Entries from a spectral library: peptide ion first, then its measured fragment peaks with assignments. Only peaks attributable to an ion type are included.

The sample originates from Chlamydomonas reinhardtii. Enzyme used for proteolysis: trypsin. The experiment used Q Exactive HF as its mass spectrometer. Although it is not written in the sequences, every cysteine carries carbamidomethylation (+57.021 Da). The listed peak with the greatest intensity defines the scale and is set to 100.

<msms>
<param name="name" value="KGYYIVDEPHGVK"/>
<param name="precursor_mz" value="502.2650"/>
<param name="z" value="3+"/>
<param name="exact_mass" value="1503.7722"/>
<productMz>110.07 129.10 136.08 147.11 303.20 349.19 364.16 391.21 440.26 484.26 512.25 537.31 597.34 608.30 625.33 648.35 781.38 880.45</productMz>
<rel_int>15.4 39.1 28.7 16.3 8.5 13.6 9.0 8.9 13.1 23.1 58.7 67.5 19.7 12.5 72.2 25.5 99.5 100.0</rel_int>
<label>"immonium H" "y1-H2O" "immonium Y" "y1" "y3" "b3" "int EPH" "int PHGV" "y4" "a4" "b4" "y5" "a5" "b5-NH3" "b5" "y6-H2O" "y7" "y8"</label>
</msms>
Estimated probability: 99%

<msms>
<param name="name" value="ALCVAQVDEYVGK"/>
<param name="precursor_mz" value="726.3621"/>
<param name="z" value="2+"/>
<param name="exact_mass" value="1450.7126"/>
<productMz>129.10 133.04 185.13 204.13 303.20 331.14 345.16 408.14 459.20 466.27 472.20 507.21 595.31 710.34 809.40 920.43 937.45 1008.50 1107.57</productMz>
<rel_int>2.6 6.4 3.2 4.5 5.1 3.6 17.5 4.2 3.2 6.1 2.4 8.2 7.2 21.9 17.3 9.3 21.2 100.0 22.3</rel_int>
<label>"y1-H2O" "immonium C(cam)" "b2" "y2" "y3" "int CVA" "b3" "int DEY" "int CVAQ" "y4" "int QVDE" "int VDEY" "y5" "y6" "y7" "y8-NH3" "y8" "y9" "y10"</label>
</msms>
Estimated probability: 99%

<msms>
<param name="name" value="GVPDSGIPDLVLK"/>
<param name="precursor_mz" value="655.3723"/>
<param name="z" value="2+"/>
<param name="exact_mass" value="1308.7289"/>
<productMz>129.10 130.09 147.11 157.10 260.20 268.17 300.12 326.17 357.14 425.24 470.23 472.35 684.43 854.52 941.58 1056.59 1135.64 1153.65</productMz>
<rel_int>7.7 1.5 2.9 1.3 3.9 1.7 4.6 4.5 6.9 7.6 8.6 8.2 100.0 12.4 65.6 72.4 5.5 36.6</rel_int>
<label>"a2" "y1-NH3" "y1" "b2" "y2" "int GIP" "int PDS" "int IPD" "int PDSG" "int PDLV" "int PDSGI" "y4" "y6" "y8" "y9" "y10" "y11-H2O" "y11"</label>
</msms>
Estimated probability: 99%